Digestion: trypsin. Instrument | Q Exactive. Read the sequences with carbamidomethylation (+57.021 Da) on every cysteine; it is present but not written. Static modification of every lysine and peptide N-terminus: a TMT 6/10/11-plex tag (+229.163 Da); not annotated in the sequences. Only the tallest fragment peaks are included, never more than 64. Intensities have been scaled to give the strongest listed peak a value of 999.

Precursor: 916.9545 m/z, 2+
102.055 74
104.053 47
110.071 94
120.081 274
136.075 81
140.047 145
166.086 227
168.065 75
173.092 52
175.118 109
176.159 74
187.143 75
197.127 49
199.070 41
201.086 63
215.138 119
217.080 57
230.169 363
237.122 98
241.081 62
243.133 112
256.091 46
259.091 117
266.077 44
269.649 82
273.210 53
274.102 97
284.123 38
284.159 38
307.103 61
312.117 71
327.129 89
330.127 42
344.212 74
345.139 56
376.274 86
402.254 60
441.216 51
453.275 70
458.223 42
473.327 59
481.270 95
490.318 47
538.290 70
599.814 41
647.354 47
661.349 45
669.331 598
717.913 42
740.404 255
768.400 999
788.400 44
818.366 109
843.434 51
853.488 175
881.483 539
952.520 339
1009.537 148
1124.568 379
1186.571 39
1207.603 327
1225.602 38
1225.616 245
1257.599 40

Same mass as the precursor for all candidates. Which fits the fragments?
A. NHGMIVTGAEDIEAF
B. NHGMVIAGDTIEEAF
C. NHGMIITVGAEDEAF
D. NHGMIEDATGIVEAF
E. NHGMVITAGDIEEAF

Answer: B

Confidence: 0.99
Fragment assignments:
166.086: y1
237.122: y2
344.212: b1
481.270: b2
538.290: b3
669.331: b4
768.400: b5
881.483: b6
952.520: b7
1009.537: b8
1124.568: b9
1225.616: b10
1207.603: b10-H2O
453.275: a2
740.404: a5
853.488: a6
173.092: internal-EA-CO
187.143: internal-TI-CO
197.127: internal-TI-H2O
199.070: internal-DT-H2O
201.086: internal-EA
215.138: internal-TI
217.080: internal-DT
241.081: internal-EE-H2O
243.133: internal-IE
256.091: internal-GDT-H2O
259.091: internal-EE
274.102: internal-GDT
312.117: internal-EEA-H2O
330.127: internal-EEA
345.139: internal-AGDT
102.055: imm. E
104.053: imm. M
110.071: imm. H
120.081: imm. F
230.169: intact tag